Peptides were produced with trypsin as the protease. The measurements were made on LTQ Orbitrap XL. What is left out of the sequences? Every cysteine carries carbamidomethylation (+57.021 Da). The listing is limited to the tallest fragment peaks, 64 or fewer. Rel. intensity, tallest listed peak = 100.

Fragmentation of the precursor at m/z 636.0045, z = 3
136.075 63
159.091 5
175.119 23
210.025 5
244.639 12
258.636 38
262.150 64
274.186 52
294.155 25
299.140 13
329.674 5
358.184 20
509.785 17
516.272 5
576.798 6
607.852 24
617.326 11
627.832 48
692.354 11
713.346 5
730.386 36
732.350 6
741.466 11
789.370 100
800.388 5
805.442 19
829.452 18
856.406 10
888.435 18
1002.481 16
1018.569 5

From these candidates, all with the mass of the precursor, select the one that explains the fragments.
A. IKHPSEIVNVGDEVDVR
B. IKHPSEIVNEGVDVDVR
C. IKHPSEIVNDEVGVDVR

IKHPSEIVNVGDEVDVR, labeled A.

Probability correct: 99%
Peaks accounted for:
ion	m/z
y1	175.119
y2	274.186
b9^2	509.785
y5	617.326
y6	732.350
y7	789.370
b7	805.442
y8	888.435
y9	1002.481
b9	1018.569